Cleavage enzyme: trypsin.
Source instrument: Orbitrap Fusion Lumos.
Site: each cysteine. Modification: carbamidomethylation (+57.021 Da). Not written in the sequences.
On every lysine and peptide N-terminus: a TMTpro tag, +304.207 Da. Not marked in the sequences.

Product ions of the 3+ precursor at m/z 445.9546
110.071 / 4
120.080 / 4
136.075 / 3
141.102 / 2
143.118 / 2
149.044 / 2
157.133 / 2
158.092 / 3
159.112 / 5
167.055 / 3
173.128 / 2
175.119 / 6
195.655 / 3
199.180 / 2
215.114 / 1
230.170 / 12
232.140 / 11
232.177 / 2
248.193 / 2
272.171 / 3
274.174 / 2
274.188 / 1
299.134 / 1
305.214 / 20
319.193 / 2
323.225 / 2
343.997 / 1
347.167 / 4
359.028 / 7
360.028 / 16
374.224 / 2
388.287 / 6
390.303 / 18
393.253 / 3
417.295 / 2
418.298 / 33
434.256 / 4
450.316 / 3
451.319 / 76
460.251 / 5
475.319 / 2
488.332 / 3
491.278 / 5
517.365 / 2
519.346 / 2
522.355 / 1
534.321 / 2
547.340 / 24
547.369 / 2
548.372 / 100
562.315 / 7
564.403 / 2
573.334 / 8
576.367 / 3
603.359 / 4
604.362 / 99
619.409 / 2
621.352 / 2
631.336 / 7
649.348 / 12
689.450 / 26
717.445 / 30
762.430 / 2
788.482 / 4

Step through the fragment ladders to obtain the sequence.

Given a precursor m/z of 445.9546 and a charge of 3+, the neutral mass equals 1334.842 Da.

Beginning at water plus a proton (19.018), read the y ions from the C-terminus:
y1 451.319: +432.301 = K(+304.21)
y2 548.372: +97.053 = P
y3 619.409: +71.037 = A
MH+ - last y ion: 716.44 = residues not identified by this step

b series from the N-terminal end, starting value H+ (1.007):
b1 418.298: +417.291 = L/I with the terminal +304.21
b2 547.340: +129.042 = E
b3 604.362: +57.022 = G
b4 717.445: +113.083 = L/I
b5 788.482: +71.037 = A
MH+ - H2O - last b ion: 529.36 = tentatively K(+304.21) + P, order unknown

Sequence matched: IEGLAPK (theoretical mass 1334.842 Da). The ladders do not distinguish L from I.

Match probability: 99%
Fragment matches: 305.214 (tag ion), 390.303 (a1), 418.298 (b1), 451.319 (y1), 519.346 (a2), 547.340 (b2), 548.372 (y2), 576.367 (a3), 604.362 (b3), 619.409 (y3), 689.450 (a4), 717.445 (b4), 788.482 (b5)